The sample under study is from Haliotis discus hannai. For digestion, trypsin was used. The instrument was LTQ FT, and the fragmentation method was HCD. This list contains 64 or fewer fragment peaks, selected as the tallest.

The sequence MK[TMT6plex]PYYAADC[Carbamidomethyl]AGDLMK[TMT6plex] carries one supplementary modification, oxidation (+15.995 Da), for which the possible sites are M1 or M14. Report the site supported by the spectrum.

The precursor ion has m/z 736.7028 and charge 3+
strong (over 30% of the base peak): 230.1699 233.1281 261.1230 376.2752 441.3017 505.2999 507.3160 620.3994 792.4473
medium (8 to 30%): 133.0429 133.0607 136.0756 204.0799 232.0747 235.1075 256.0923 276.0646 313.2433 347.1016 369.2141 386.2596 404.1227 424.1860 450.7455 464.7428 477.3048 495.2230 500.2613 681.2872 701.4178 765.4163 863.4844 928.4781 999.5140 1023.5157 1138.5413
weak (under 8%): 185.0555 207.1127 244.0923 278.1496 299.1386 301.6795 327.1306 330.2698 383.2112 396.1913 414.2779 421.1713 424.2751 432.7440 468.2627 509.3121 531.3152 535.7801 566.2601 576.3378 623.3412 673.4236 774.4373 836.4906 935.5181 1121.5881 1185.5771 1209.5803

Modified at M1: M[Oxidation]K[TMT6plex]PYYAADC[Carbamidomethyl]AGDLMK[TMT6plex]. Looking at b2 at 505.2999, y2 at 507.3160 and y5 at 792.4473, the match is with M1, not with M14.

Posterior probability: 0.98
Fragment ions: imm(C(cam)) (133.0429); imm(Y) (136.0756); int C[Carbamidomethyl]A-CO (204.0799); int YA-CO (207.1127); cleaved tag (230.1699); int C[Carbamidomethyl]A (232.0747); int PY-CO (233.1281); int YA (235.1075); int AGD (244.0923); int PY (261.1230); int DC[Carbamidomethyl] (276.0646); int YY-CO (299.1386); b3++ (301.6795); int YY (327.1306); int ADC[Carbamidomethyl] (347.1016); y1 (376.2752); b4++ (383.2112); int DC[Carbamidomethyl]AG (404.1227); int YAAD (421.1713); int PYY (424.1860); b2-CH4SO (441.3017); b5++ (464.7428); a2 (477.3048); int PYYA (495.2230); b6++ (500.2613); b2 (505.2999); y2 (507.3160); b7++ (535.7801); int PYYAA (566.2601); y3 (620.3994); int PYYAAD (681.2872); b4-CH4SO (701.4178); b4 (765.4163); y5-H2O (774.4373); y5 (792.4473); y6 (863.4844); b5 (928.4781); b6-CH4SO (935.5181); b6 (999.5140); y7 (1023.5157); b8-CH4SO (1121.5881); y8 (1138.5413); b8 (1185.5771); y9 (1209.5803)